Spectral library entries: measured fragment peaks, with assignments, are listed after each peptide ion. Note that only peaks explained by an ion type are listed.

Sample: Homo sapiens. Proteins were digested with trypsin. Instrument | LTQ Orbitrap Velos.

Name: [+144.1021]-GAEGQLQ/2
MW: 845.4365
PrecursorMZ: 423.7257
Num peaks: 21
101.071 4 imm Q
102.055 4 imm E
129.066 7 y1-H2O
130.050 100 y1-NH3
145.108 5 tag ion
147.076 98 y1
174.135 7 a1
186.087 5 internal GQ
202.131 22 b1
243.134 5 y2-NH3
245.173 21 a2
260.160 12 y2
273.168 41 b2
374.216 18 a3
402.211 66 b3
441.222 10 b4-H2O
459.232 76 b4
559.296 30 a5
569.280 3 b5-H2O
570.265 3 b5-NH3
587.291 63 b5
Probability: 99%

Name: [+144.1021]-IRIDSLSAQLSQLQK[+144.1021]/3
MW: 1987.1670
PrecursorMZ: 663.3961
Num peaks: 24
216.098 13 internal SQ
291.215 100 y1
321.707 24 b4 2+
365.223 14 b5 2+
401.263 17 y2-H2O
402.246 40 y2-NH3
419.274 32 y2
421.766 11 b6 2+
456.276 19 b7-H2O 2+
465.280 36 b7 2+
491.794 26 b8-H2O 2+
500.798 24 b8 2+
532.359 55 y3
564.829 82 b9 2+
621.368 14 b10 2+
642.406 20 b4
643.394 24 y4-NH3
655.884 11 b11-H2O 2+
660.417 17 y4
747.446 60 y5
842.521 16 b6
860.529 20 y6
1000.588 18 b8
1128.648 12 b9
Probability: 99%

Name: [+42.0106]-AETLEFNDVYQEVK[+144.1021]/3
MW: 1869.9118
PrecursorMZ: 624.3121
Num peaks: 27
102.054 18 imm E
120.080 17 imm F
136.075 64 imm Y
187.143 15 internal TL-CO
215.138 14 internal TL
230.076 14 internal ND
243.096 34 b2
243.133 12 internal LE
262.118 9 internal FN
291.214 94 y1
292.128 17 internal YQ
315.189 17 y4-H2O 2+
316.149 9 a3
326.134 100 b3-H2O
329.144 11 internal NDV
344.144 44 b3
377.144 23 internal FND
439.217 40 b4-H2O
457.227 12 b4
501.313 31 y3-H2O
519.324 51 y3
568.258 9 b5-H2O
586.270 8 b5
629.370 13 y4-H2O
630.355 43 y4-NH3
647.382 27 y4
810.445 56 y5
Probability: 99%

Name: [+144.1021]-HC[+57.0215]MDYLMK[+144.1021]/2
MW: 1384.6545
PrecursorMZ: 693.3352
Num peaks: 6
136.076 25 imm Y
145.108 13 tag ion
291.215 100 y1
422.256 66 y2
535.341 22 y3
698.403 17 y4
Probability: 98%